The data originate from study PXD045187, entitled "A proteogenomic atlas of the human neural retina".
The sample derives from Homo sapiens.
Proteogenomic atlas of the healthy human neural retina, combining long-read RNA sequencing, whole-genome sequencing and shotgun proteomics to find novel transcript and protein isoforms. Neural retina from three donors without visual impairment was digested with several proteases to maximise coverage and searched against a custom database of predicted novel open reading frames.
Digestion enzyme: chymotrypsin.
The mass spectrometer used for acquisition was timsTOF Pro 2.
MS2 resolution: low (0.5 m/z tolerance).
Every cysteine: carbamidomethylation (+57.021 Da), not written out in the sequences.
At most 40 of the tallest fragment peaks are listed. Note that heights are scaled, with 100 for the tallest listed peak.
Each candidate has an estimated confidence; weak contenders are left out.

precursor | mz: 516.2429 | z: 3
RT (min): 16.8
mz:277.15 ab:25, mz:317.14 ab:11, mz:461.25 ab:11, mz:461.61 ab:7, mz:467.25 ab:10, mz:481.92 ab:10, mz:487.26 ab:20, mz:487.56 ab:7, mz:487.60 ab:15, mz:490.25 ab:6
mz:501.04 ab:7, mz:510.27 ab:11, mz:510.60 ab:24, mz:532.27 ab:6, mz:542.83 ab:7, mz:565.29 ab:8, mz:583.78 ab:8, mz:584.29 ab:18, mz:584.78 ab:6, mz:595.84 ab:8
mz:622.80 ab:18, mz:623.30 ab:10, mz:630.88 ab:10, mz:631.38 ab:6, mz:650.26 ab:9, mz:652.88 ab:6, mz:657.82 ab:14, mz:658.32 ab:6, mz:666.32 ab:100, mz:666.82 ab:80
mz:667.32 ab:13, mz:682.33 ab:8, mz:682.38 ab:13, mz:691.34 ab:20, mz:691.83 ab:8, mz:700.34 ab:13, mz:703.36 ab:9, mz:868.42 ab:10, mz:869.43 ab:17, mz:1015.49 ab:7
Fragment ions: 666.32 [y11^2+], 277.15 [y2-H2O], 510.60 [precursor-H2O^3+], 691.34 [b12^2+], 487.26 [y12^3+], 622.80 [y10^2+], 682.38 [y5], 868.42 [y7], 565.29 [y9^2+], 1015.49 [y8], 532.27 [b5]
Peptide call: SKSDNFGEKMKEF
Confidence: 99%
Also possible: none close
Elemental formula: C67H103N17O23S
Precursor error: -4.2 ppm
Matched intensity: 42%
Source protein: Calretinin (CALB2, P22676)
Protein positions: 59-71
Precursor neutral mass: 1545.707 Da
Specificity: one end was not made by the enzyme